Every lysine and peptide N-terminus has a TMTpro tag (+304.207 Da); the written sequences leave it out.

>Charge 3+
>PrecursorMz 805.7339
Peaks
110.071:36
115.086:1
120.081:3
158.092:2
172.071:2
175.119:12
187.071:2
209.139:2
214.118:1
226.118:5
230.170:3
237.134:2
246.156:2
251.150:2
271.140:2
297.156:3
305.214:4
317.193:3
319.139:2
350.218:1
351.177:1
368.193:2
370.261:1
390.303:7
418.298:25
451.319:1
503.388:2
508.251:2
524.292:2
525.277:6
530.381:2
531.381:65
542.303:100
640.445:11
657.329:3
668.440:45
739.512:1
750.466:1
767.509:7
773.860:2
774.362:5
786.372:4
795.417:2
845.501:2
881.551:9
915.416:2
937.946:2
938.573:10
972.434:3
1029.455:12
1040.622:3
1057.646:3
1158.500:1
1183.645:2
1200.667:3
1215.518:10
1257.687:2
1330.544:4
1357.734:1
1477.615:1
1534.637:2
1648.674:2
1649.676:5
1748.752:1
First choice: ILHVNGFN[+0.9840]GEGGEEDPQAAR [0.99]
Modifications: deamidation on N8
Elemental formula: C97[13C]7H160N28[15N]2O36
Calculated mass: 2414.1787 Da
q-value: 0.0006
Protein: Guanine nucleotide-binding protein G(s) subunit alpha isoforms XLas (Gnas, Q6R0H7)
Species: Mus musculus
Fragment matches: 110.071 (imm(H)); 120.081 (imm(F)); 158.092 (y1-NH3+); 172.071 (internal-NG); 175.119 (y1+); 187.071 (internal-GE); 209.139 (internal-HV-CO); 214.118 (internal-VN); 226.118 (internal-PQ); 237.134 (internal-HV); 246.156 (y2+); 251.150 (internal-LH); 271.140 (internal-VNG); 297.156 (internal-PQA); 305.214 (whole tag); 317.193 (y3+); 319.139 (internal-NGF); 350.218 (internal-LHV); 351.177 (internal-HVN); 368.193 (internal-PQAA); 390.303 (a1+); 418.298 (b1+); 503.388 (a2+); 525.277 (y5-NH3+); 531.381 (b2+); 542.303 (y5+); 640.445 (a3+); 657.329 (y6+); 668.440 (b3+); 739.512 (a4+); 767.509 (b4+); 786.372 (y7+); 881.551 (b5+); 915.416 (y8+); 938.573 (b6+); 972.434 (y9+); 1029.455 (y10+); 1158.500 (y11+); 1183.645 (b8-NH3+); 1200.667 (b8+); 1215.518 (y12+); 1257.687 (b9+); 1330.544 (y13+); 1477.615 (y14+); 1534.637 (y15+); 1648.674 (y16+)

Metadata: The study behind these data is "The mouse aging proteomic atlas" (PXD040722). The sample derives from Mus musculus. Proteolytic enzyme: trypsin. Data acquired on Orbitrap Fusion Lumos.